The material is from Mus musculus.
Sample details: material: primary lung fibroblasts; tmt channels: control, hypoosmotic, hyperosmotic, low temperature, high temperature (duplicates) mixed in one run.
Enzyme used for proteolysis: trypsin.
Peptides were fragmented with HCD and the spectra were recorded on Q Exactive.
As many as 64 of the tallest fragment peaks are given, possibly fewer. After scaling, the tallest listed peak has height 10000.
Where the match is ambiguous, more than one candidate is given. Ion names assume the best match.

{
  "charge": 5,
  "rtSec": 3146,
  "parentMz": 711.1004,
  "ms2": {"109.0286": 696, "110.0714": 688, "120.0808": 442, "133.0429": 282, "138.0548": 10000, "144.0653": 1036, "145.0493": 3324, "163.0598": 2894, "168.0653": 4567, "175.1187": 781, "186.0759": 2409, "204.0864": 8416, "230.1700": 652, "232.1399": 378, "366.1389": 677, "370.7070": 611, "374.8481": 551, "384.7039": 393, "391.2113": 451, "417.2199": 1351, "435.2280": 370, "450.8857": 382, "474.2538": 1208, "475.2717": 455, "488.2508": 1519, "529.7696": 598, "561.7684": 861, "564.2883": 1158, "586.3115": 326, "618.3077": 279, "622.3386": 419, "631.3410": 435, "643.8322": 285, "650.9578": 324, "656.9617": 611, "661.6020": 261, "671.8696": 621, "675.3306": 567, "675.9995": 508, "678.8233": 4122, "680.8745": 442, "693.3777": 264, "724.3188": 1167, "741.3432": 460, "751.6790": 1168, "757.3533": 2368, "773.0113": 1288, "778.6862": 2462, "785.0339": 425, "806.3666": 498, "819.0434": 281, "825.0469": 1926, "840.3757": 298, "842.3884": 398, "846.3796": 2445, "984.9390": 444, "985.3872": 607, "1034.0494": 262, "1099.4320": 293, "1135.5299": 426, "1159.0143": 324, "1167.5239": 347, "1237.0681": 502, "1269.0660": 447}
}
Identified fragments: y1 (175.1187); y2 (232.1399); y4 (417.2199); y5 (564.2883); y6 (724.3188); y8 (985.3872); y9 (1099.4320); b4^2+ (391.2113); b6^2+ (488.2508); b7^2+ (561.7684); b7^3+ (374.8481); b8^2+ (618.3077); b9^2+ (675.3306); ox HexNAc fragment (138.0548); ox HexNAc fragment (144.0653); ox HexNAc-2H2O (168.0653); ox HexNAc-H2O (186.0759); ox HexNAc (204.0864); ox HexHexNAc (366.1389); Y0^3+ (778.6862); Y1^3+ (846.3796); Y0^2+ (1167.5239); Y1^2+ (1269.0660); imm H (110.0714); imm F (120.0808); imm C(cam) (133.0429); cleaved tag (230.1700)
Top candidate: (tmt)-RHEEGHM(ox)LN(HexNAc2Hex5)C(cam)TC(cam)FGQGR as its M+1 isotope, 0.90
Modifications: a TMT 6/10/11-plex tag on the N-terminus, oxidation on M7, an N-glycan of composition HexNAc2Hex5 on N9, carbamidomethylation on C10 and carbamidomethylation on C12
Chemical formula: C137[13C]4H225N34[15N]O65S3
Theoretical neutral mass: 3549.4643 Da
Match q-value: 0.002
From protein: Fibronectin (Fn1, P11276)
Residues: 534-550
Taxon: Mus musculus
Precursor neutral mass: 3550.466 Da (M+1 peak)